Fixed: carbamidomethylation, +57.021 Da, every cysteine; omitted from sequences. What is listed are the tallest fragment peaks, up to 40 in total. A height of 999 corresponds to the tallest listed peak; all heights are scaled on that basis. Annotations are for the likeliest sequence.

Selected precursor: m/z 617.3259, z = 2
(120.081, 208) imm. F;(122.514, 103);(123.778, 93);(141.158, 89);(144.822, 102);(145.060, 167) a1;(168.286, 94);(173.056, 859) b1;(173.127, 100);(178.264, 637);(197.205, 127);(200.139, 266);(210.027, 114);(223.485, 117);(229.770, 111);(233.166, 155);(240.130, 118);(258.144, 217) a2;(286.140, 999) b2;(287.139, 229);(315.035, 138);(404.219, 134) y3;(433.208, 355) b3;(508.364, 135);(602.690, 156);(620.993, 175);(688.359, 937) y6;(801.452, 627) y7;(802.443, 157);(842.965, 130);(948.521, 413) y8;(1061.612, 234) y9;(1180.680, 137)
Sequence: [Carbamyl]-ELFLGNIEQK
Certainty: fairly confident, 90%
Chemical formula: C55H88N14O18
Theoretical neutral mass: 1232.6401 Da
Share of listed intensity explained: 60%
Backbone bonds with an ion: 5 of 9
Protein match: Complex I assembly factor ACAD9, mitochondrial (Acad9, Q8JZN5)
Position in protein: 46-55
Species: Mus musculus

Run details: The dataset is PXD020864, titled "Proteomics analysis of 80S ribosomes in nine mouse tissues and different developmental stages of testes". The analysed material came from Mus musculus. Protein cleavage by trypsin. Instrument used: Orbitrap Fusion Lumos. Fragmentation used: HCD.